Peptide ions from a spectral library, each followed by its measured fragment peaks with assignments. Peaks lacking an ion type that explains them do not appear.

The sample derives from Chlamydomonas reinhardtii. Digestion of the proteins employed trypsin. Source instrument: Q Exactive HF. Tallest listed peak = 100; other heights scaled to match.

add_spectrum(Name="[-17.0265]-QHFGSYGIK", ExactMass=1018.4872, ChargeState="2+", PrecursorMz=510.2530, ms2=[(129.102, 16, "y1-H2O"), (147.113, 14, "y1"), (221.103, 36, "a2"), (249.098, 62, "b2"), (308.124, 4, "internal GSY"), (317.218, 8, "y3"), (365.145, 9, "internal GSYG"), (396.167, 17, "b3"), (453.189, 16, "b4"), (480.282, 11, "y4"), (522.211, 15, "b5-H2O"), (540.220, 15, "b5"), (624.335, 60, "y6"), (685.269, 19, "b6-H2O"), (742.296, 10, "b7-H2O"), (760.301, 50, "b7"), (771.403, 100, "y7")])
Chance of being right: 0.99